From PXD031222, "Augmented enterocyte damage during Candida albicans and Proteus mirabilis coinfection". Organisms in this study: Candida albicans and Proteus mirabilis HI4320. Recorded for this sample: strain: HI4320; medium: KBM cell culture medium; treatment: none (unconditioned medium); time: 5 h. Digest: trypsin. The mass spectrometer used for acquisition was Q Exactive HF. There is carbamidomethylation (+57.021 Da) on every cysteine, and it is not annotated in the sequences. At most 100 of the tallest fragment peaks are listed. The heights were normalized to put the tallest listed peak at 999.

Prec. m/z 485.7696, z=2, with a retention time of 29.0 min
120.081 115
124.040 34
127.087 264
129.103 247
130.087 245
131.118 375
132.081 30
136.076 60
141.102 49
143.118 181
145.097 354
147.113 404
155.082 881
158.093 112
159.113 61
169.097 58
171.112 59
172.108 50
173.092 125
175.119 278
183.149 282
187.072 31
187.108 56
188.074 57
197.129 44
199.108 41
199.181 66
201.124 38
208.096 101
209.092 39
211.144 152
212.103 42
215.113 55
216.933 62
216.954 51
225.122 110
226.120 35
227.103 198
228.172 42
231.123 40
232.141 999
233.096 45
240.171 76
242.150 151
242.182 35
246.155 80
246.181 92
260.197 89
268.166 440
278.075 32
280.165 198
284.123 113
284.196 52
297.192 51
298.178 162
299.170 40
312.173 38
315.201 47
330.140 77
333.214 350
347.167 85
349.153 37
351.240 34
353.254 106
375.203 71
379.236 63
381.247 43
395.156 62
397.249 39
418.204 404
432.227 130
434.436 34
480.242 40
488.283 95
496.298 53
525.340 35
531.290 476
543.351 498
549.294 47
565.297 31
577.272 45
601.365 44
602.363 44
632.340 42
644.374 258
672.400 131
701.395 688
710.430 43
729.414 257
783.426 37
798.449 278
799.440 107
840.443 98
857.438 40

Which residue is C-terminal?
Arginine, written R.

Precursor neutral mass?
Take the m/z, subtract 1.00728, multiply what remains by 2, and you get 969.525 Da.

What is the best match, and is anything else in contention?
1. TAPGLIADGR - 0.99

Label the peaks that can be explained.
ion	m/z
y1	175.119
y2	232.141
y3	347.167
y4	418.204
y5	531.290
y6	644.374
y7	701.395
y8	798.449
b2	173.092
y1-NH3	158.093
y2-NH3	215.113
y3-NH3	330.140
b2-H2O	155.082
a2	145.097
a3	242.150
internal APG	226.120
internal PGL	268.166
internal GLI	284.196
internal PGLI	381.247
Further peaks fit a co-eluting peptide: LQGEPISVK [z=2] - y1 147.113, y2 246.181, b3 299.170, y3 333.214, y5 543.351, y7 729.414